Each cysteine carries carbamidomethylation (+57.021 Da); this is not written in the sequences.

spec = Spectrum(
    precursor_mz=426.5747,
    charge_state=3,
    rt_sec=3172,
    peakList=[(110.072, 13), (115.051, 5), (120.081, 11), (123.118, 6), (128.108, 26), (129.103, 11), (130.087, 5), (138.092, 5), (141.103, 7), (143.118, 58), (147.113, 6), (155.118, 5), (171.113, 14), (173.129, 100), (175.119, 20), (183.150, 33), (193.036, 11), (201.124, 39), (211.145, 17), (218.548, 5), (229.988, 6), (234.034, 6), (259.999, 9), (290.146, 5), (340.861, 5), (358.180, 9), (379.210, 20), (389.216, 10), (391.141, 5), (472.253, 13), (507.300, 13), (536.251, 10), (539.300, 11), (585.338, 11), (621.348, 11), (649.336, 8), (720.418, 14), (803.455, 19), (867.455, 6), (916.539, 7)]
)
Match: VTPLM[+15.9949]VK[+114.0429]GFR (prob. 0.99)
Elemental formula: C57H96N16O15S; Calculated monoisotopic mass: 1276.6962 Da; Matched intensity: 47%; Cleavages seen: 6 of 9; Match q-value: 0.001; Protein: Selenide, water dikinase 2 (SEPHS2, Q99611); Observed mass: 1276.702 Da; Residues whose order the peaks leave open: V1-T2, P3-L4, G8-F9
Assignments: {"imm. F": 120.081, "a2": 173.129, "y1": 175.119, "b2": 201.124, "int(PLM[+15.9949])": 358.180, "y3": 379.210, "y8-CH4SO^2+": 507.300, "y8^2+": 539.300, "y4": 621.348, "y5": 720.418, "y6-CH4SO": 803.455, "y6": 867.455, "y7-CH4SO": 916.539}

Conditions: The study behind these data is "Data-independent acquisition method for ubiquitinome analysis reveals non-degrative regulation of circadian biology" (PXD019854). Derived from Homo sapiens. Proteins were cut into peptides with trypsin. Spectra were acquired by HCD fragmentation; the instrument was Q Exactive.